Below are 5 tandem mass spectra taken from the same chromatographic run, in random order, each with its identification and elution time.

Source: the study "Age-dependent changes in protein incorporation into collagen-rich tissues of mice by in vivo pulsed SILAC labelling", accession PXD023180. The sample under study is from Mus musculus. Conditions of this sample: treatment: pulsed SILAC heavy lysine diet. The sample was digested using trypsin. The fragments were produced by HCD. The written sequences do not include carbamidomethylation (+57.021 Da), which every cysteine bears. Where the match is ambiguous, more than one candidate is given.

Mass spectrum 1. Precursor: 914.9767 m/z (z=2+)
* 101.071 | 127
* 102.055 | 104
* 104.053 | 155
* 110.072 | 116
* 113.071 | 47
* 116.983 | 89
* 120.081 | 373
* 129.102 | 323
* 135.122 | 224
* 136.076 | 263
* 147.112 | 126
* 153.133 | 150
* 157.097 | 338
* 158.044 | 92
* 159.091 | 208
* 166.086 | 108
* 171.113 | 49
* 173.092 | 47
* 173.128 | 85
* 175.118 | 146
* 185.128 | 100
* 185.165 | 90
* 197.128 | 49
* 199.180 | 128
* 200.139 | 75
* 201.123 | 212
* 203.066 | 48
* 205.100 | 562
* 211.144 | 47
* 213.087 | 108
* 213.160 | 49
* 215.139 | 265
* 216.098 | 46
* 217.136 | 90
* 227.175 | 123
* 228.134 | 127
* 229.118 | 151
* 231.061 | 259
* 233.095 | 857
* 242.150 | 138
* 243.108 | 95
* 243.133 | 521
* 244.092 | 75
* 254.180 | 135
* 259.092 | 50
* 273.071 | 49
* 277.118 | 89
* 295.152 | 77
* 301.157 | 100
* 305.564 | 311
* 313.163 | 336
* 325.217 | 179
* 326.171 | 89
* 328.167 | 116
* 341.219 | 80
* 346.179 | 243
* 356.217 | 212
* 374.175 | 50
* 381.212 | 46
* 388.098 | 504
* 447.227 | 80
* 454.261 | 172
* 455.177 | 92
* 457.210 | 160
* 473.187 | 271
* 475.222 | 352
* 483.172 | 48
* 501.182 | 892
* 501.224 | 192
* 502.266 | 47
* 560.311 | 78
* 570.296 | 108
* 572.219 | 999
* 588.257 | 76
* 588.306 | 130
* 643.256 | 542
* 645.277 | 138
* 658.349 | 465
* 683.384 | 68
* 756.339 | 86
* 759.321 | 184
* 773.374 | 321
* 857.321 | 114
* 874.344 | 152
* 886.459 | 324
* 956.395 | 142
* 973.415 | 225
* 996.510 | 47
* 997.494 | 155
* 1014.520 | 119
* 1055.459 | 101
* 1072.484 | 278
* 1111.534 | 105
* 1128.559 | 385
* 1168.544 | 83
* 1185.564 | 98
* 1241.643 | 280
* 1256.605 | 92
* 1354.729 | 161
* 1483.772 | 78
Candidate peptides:
#1 TMLELLNQLDGFEATK(+6) [99%]
Peak identities: {"y1": 153.133, "y2": 254.180, "y3": 325.217, "y4": 454.261, "y6": 658.349, "y7": 773.374, "y8": 886.459, "y9": 1014.520, "y10": 1128.559, "y11": 1241.643, "y12": 1354.729, "y13": 1483.772, "b2": 233.095, "b3": 346.179, "b4": 475.222, "b5": 588.306, "y1-H2O": 135.122, "y9-H2O": 996.510, "y9-NH3": 997.494, "y10-NH3": 1111.534, "b3-H2O": 328.167, "b4-H2O": 457.210, "b5-H2O": 570.296, "b6-H2O": 683.384, "a2": 205.100, "a4": 447.227, "a5": 560.311, "LLN internal": 341.219, "LEL internal": 356.217, "MLE internal": 374.175, "imm. Q": 101.071, "imm. E": 102.055, "imm. M": 104.053, "imm. F": 120.081}
Eluted at 69.9 min

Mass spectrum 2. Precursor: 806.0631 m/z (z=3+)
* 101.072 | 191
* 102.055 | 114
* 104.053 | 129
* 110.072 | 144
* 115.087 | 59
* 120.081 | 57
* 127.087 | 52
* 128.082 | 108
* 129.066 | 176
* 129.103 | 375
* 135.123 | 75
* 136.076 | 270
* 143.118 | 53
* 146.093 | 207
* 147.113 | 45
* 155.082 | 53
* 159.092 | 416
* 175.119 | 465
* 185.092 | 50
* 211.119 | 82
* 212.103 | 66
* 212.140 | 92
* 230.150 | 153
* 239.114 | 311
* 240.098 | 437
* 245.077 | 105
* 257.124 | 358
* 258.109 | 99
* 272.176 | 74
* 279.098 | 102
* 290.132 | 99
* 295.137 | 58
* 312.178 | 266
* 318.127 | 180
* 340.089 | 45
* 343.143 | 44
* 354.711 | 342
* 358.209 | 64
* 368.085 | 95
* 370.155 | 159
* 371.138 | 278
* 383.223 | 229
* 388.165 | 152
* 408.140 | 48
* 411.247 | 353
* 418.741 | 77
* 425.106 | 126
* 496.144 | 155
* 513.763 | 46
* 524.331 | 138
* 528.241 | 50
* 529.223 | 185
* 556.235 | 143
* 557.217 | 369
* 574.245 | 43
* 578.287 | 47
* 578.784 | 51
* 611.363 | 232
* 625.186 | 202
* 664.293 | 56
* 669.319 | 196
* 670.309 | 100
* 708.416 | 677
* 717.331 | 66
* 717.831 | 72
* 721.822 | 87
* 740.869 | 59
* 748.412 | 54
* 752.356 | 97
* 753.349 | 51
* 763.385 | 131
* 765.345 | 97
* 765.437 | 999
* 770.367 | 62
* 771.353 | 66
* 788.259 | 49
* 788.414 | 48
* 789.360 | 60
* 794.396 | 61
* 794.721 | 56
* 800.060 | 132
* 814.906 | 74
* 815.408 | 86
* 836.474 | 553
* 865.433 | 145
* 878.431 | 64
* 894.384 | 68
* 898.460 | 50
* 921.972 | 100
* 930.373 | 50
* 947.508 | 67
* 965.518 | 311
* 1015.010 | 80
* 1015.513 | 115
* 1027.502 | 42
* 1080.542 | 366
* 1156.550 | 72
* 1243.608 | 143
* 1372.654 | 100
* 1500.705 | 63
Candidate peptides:
#1 QQMWITKQEYDEAGPSIVHR [99%]
Peak identities: {"y1": 175.119, "y2": 312.178, "y3": 411.247, "y4": 524.331, "y5": 611.363, "y6": 708.416, "y6++": 354.711, "y7": 765.437, "y7++": 383.223, "y8": 836.474, "y8++": 418.741, "y9": 965.518, "y10": 1080.542, "y11": 1243.608, "y12": 1372.654, "y13": 1500.705, "y14++": 814.906, "y15++": 865.433, "y16++": 921.972, "y17++": 1015.010, "b2": 257.124, "b3": 388.165, "b4": 574.245, "y7-NH3": 748.412, "y9-H2O": 947.508, "b2-H2O": 239.114, "b2-NH3": 240.098, "b3-H2O": 370.155, "b3-NH3": 371.138, "b4-H2O": 556.235, "b4-NH3": 557.217, "b5-H2O": 669.319, "b6-H2O": 770.367, "b6-NH3": 771.353, "b7-H2O": 898.460, "b8-NH3": 1027.502, "b8-H2O++": 513.763, "b9-NH3": 1156.550, "b9-H2O++": 578.287, "b11-H2O++": 717.331, "a1": 101.072, "precursor-H2O+++": 800.060, "GP-CO internal": 127.087, "AG internal": 129.066, "GP internal": 155.082, "PS internal": 185.092, "TK-H2O internal": 212.140, "TK internal": 230.150, "DE internal": 245.077, "QE internal": 258.109, "YD internal": 279.098, "MW-CO internal": 290.132, "MW internal": 318.127, "TKQ internal": 358.209, "EYD internal": 408.140, "imm. E": 102.055, "imm. M": 104.053, "imm. H": 110.072, "imm. Y": 136.076, "imm. W": 159.092, "b9-H2O++ isotope": 578.784, "b11-H2O++ isotope": 717.831, "y14++ isotope": 815.408, "y17++ isotope": 1015.513}
Eluted at 40.9 min

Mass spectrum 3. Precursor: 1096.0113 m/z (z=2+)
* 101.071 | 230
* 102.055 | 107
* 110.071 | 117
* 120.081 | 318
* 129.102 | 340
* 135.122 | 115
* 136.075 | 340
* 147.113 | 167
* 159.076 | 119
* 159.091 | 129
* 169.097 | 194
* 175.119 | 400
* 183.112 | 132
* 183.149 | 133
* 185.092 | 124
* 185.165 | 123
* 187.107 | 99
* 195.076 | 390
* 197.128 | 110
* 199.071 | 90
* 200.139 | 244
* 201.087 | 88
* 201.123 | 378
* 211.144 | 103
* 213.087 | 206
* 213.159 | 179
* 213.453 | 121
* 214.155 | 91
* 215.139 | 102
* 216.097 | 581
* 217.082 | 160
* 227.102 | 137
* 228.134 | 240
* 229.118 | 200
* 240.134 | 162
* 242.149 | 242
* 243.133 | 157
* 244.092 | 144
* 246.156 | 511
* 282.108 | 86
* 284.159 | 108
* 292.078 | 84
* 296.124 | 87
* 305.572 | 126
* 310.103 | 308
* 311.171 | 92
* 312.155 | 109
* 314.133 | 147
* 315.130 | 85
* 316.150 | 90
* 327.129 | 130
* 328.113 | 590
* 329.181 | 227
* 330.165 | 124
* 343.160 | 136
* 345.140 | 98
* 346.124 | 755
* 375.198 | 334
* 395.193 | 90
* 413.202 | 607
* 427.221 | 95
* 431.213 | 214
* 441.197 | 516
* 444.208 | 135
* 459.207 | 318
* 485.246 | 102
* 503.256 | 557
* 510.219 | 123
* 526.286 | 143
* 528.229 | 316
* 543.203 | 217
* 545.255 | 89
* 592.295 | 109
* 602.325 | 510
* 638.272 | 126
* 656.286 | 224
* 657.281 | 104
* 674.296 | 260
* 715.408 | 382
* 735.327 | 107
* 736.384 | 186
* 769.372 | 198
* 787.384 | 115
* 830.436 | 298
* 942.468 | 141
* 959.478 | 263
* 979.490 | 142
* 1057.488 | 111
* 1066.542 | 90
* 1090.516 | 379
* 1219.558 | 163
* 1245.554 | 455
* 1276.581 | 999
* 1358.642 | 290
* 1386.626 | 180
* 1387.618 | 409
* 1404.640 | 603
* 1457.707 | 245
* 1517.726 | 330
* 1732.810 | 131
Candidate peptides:
#1 ETDISQIQGEMEDIVQEAR [99%]
Peak identities: {"y1": 175.119, "y2": 246.156, "y3": 375.198, "y4": 503.256, "y5": 602.325, "y6": 715.408, "y7": 830.436, "y8": 959.478, "y9": 1090.516, "y10": 1219.558, "y11": 1276.581, "y12": 1404.640, "y13": 1517.726, "y15": 1732.810, "b3": 346.124, "b4": 459.207, "b6": 674.296, "b7": 787.384, "y4-H2O": 485.246, "y12-H2O": 1386.626, "y12-NH3": 1387.618, "b2-H2O": 213.087, "b3-H2O": 328.113, "b4-H2O": 441.197, "b5-H2O": 528.229, "b6-H2O": 656.286, "b7-H2O": 769.372, "a1": 102.055, "a4": 431.213, "IS-H2O internal": 183.112, "IV-CO internal": 185.165, "TD-H2O internal": 199.071, "VQ-CO internal": 200.139, "EA internal": 201.087, "IS internal": 201.123, "IV internal": 213.159, "QI-CO internal": 214.155, "SQ internal": 216.097, "TD internal": 217.082, "VQ internal": 228.134, "DI internal": 229.118, "QI internal": 242.149, "ISQ-H2O internal": 311.171, "TDI-H2O internal": 312.155, "QGE internal": 315.130, "DIS internal": 316.150, "ISQ internal": 329.181, "TDI internal": 330.165, "DISQ internal": 444.208, "imm. Q": 101.071}
Eluted at 66.4 min

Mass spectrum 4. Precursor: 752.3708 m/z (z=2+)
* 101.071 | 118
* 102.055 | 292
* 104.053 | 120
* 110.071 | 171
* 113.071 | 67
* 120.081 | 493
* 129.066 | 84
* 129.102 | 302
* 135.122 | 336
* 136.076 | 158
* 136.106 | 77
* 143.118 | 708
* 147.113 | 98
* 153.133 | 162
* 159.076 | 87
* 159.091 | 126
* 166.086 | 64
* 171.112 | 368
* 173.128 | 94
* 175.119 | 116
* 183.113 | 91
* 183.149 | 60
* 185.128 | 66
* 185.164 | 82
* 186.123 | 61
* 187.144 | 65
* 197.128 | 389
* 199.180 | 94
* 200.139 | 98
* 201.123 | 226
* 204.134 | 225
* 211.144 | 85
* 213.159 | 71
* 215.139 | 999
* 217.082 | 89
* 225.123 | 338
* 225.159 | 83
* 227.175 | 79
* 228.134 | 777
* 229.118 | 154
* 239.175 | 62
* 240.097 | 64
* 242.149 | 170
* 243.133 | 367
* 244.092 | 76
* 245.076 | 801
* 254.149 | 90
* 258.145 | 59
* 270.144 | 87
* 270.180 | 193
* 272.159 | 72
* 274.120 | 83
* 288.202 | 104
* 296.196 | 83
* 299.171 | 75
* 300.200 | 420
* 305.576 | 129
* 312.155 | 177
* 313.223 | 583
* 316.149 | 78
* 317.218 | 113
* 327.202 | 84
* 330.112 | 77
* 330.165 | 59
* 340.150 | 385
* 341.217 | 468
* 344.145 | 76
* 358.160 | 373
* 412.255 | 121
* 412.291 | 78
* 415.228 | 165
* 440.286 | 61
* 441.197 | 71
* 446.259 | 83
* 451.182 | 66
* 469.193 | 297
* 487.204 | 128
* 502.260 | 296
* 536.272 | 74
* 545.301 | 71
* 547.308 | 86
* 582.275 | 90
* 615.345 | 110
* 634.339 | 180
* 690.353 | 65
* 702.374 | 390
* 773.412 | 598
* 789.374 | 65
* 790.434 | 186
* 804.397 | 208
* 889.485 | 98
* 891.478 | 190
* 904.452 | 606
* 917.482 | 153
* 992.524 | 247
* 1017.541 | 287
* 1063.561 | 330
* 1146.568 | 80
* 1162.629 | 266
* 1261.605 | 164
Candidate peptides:
#1 ELDELMASLSDFK(+6) [99%]
Peak identities: {"y1": 153.133, "y2": 300.200, "y3": 415.228, "y4": 502.260, "y5": 615.345, "y6": 702.374, "y7": 773.412, "y8": 904.452, "y9": 1017.541, "y10": 1146.568, "y11": 1261.605, "b2": 243.133, "b3": 358.160, "b4": 487.204, "y1-H2O": 135.122, "y1-NH3": 136.106, "b2-H2O": 225.123, "b3-H2O": 340.150, "b4-H2O": 469.193, "b5-H2O": 582.275, "a1": 102.055, "a2": 215.139, "a3": 330.165, "ASL-H2O internal": 254.149, "ASL internal": 272.159, "LSD internal": 316.149, "imm. M": 104.053, "imm. F": 120.081}
Eluted at 66.5 min

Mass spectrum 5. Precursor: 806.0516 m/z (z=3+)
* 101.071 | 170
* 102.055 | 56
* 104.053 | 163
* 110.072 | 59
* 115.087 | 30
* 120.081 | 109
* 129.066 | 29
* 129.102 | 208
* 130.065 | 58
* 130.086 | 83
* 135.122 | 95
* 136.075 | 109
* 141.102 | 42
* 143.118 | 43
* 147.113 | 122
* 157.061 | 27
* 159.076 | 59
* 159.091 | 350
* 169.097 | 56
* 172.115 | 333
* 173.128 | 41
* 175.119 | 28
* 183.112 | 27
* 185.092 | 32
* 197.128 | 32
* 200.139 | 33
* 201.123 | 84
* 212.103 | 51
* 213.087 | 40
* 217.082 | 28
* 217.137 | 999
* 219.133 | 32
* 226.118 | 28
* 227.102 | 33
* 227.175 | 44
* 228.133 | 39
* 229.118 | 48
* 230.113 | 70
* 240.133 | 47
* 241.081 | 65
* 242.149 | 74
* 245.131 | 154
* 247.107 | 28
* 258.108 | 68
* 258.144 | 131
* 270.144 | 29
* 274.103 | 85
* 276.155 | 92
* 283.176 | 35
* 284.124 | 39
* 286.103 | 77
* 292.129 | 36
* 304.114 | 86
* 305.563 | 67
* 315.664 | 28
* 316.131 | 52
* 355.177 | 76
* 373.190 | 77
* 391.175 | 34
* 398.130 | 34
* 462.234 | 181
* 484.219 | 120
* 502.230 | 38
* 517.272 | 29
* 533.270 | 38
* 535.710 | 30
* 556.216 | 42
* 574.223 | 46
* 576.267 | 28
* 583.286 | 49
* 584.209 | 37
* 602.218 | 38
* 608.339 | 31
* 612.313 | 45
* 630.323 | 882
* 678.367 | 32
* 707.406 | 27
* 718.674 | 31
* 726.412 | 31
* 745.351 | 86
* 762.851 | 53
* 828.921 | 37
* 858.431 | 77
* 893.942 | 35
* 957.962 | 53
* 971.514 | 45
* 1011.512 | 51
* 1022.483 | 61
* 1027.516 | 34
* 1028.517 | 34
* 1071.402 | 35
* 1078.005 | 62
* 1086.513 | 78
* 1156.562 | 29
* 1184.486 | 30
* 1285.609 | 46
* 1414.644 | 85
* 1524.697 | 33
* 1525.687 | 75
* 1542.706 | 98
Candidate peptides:
#1 MIQEEEWDRDLLLDPAWEK [99%]
Peak identities: {"y1": 147.113, "y2": 276.155, "y3": 462.234, "y4": 533.270, "y5": 630.323, "y5++": 315.664, "y6": 745.351, "y7": 858.431, "y8": 971.514, "y11++": 678.367, "y13++": 828.921, "y15++": 957.962, "y16++": 1022.483, "y17++": 1086.513, "b2": 245.131, "b3": 373.190, "b4": 502.230, "y1-H2O": 129.102, "y1-NH3": 130.086, "y2-H2O": 258.144, "y5-H2O": 612.313, "y17-NH3++": 1078.005, "b3-H2O": 355.177, "b4-H2O": 484.219, "a2": 217.137, "PA-CO internal": 141.102, "PA internal": 169.097, "DP-CO internal": 185.092, "DL-CO internal": 201.123, "DP internal": 213.087, "LL internal": 227.175, "DL internal": 229.118, "QE-CO internal": 230.113, "IQ internal": 242.149, "QE internal": 258.108, "DPA internal": 284.124, "EW internal": 316.131, "imm. Q": 101.071, "imm. E": 102.055, "imm. M": 104.053, "imm. W": 159.091}
Eluted at 59.2 min